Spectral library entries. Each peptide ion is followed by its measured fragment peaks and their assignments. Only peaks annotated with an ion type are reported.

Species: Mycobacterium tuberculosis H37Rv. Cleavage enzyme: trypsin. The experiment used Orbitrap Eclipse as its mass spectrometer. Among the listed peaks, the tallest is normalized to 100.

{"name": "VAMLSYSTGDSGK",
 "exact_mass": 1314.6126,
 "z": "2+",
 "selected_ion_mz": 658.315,
 "msms": [[901.393, 100, "y9"], [1014.479, 51, "y10"], [651.296, 42, "y7"], [814.360, 39, "y8"], [302.153, 26, "b3"], [171.113, 23, "b2"], [1145.514, 22, "y11"], [143.118, 20, "a2"], [564.263, 16, "y6"], [463.217, 16, "y5"], [129.102, 15, "y1-18"], [1216.561, 11, "y12"], [1007.443, 9, "b10-18"], [291.166, 9, "y3"]]}
Confidence: very strong

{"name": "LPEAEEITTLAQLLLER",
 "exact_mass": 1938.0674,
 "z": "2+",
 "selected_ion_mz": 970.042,
 "msms": [[1157.689, 100, "y10"], [227.103, 69, "int PE"], [298.141, 62, "int PEA"], [1270.774, 50, "y11"], [1056.642, 43, "y9"], [842.511, 39, "y7"], [427.184, 35, "int PEAE"], [556.227, 35, "int PEAEE"], [175.119, 35, "y1"], [1399.815, 32, "y12"], [199.108, 31, "int PE-28"], [955.594, 26, "y8"], [340.188, 25, "b3"], [183.149, 23, "a2"], [211.144, 23, "b2"], [669.313, 21, "b6"], [330.131, 18, "int EAE"], [313.188, 15, "int LAQ"], [201.087, 13, "int EA"], [771.475, 13, "y6"], [530.331, 13, "y4"], [641.316, 13, "a6"], [1599.892, 13, "y14"], [1528.858, 13, "y13"], [259.093, 12, "int EE"], [643.416, 11, "y5"], [417.247, 11, "y3"], [411.226, 11, "b4"], [540.272, 10, "b5"], [312.120, 9, "int EAE-18"], [215.139, 8, "int IT"], [512.273, 8, "a5"], [322.177, 8, "b3-18"], [304.163, 7, "y2"], [241.082, 7, "int EE-18"], [426.273, 7, "int LAQL"]]}
Confidence: very strong